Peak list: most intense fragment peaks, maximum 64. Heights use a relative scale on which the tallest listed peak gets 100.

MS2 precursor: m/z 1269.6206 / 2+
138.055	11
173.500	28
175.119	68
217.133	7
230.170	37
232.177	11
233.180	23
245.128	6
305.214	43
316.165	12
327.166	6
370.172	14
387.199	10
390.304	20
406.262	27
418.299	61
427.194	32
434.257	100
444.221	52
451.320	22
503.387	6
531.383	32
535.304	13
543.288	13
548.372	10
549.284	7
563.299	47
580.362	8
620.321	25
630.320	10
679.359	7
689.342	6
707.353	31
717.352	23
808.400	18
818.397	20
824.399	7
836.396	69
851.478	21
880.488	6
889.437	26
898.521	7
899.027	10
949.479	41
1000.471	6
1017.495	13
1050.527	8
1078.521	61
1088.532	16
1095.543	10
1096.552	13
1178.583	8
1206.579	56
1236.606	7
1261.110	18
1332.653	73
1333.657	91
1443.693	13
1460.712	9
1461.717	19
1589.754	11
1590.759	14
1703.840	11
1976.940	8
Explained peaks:
m/z 175.119: y1+
m/z 387.199: y3+
m/z 444.221: y4+
m/z 543.288: y5+
m/z 630.320: y6+
m/z 717.352: y7+
m/z 818.397: y8+
m/z 889.437: y9+
m/z 1017.495: y10+
m/z 1088.532: y11+
m/z 1332.653: y13+
m/z 1460.712: y14+
m/z 1589.754: y15+
m/z 434.257: b1+
m/z 563.299: b2+
m/z 620.321: b3+
m/z 707.353: b4+
m/z 836.396: b5+
m/z 949.479: b6+
m/z 1078.521: b7+
m/z 1206.579: b8+
m/z 370.172: y3-NH3+
m/z 427.194: y4-NH3+
m/z 1000.471: y10-NH3+
m/z 1443.693: y14-NH3+
m/z 689.342: b4-H2O+
m/z 406.262: a1+
m/z 535.304: a2+
m/z 679.359: a4+
m/z 808.400: a5+
m/z 1050.527: a7+
m/z 1178.583: a8+
m/z 1261.110: p-NH3++
m/z 217.133: internal PF-CO
m/z 245.128: internal PF
m/z 316.165: internal PFA
m/z 305.214: cleaved tag
m/z 1333.657: y13+ M+1
m/z 1590.759: y15+ M+1
Leading candidate: (tmtpro)-EEGSELEQPFAQATSSVGPDR (firm, 99%)
Modifications: a TMTpro tag on the N-terminus; Formula: C101[13C]7H169N27[15N]2O41; Theoretical neutral mass: 2537.2206 Da; Precursor error: +2.4 ppm; Backbone bonds with an ion: 18 of 20; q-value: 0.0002; Neutral mass: 2537.227 Da

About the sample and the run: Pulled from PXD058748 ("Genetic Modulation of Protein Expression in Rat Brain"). The material is from Rattus norvegicus. Sample conditions: material: whole brain. The protease used was trypsin. Mass spectrometer: Orbitrap Fusion. Fragmentation method: HCD.